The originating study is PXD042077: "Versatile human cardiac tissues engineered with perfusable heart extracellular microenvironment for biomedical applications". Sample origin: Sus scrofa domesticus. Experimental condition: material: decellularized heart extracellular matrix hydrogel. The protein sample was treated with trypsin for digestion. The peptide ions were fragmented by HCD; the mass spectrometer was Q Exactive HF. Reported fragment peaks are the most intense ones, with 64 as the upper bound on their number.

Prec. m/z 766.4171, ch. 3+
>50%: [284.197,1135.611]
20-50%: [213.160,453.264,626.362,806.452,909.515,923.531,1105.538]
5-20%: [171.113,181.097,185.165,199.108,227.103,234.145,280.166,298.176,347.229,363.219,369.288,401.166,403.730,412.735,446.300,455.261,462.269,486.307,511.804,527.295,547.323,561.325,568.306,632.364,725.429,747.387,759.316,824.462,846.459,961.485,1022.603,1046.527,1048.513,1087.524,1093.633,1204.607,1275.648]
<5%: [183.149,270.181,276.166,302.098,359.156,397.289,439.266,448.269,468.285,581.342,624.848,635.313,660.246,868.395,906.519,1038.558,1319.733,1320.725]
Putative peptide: [+57.0215]-KQNVVPTVVAVGSDVDADVLSK (70%); alternatively another sequence or form (30%)
Observed mass: 2296.229 Da
Fragment annotation: [(171.113, "int(VA)"), (181.097, "int(PT-H2O)"), (185.165, "int(VL-CO)"), (199.108, "int(PT)"), (213.160, "int(VL)"), (234.145, "y2+"), (270.181, "int(VVA)"), (280.166, "int(VPT-H2O)"), (298.176, "int(VPT)"), (302.098, "int(DAD)"), (347.229, "y3+"), (359.156, "int(VGSD)"), (401.166, "int(DVDA)"), (403.730, "b7-H2O++"), (412.735, "b7++"), (446.300, "y4+"), (453.264, "b8-H2O++"), (462.269, "b8++"), (468.285, "int(PTVVA)"), (511.804, "b9++"), (527.295, "b4+"), (547.323, "b10++"), (561.325, "y5+"), (626.362, "b5+"), (632.364, "y6+"), (747.387, "y7+"), (806.452, "b7-H2O+"), (824.462, "b7+"), (846.459, "y8+"), (923.531, "b8+"), (961.485, "y9+"), (1022.603, "b9+"), (1048.513, "y10+"), (1087.524, "y11-H2O+"), (1093.633, "b10+"), (1105.538, "y11+"), (1204.607, "y12+"), (1275.648, "y13+"), (1319.733, "b13-NH3+")]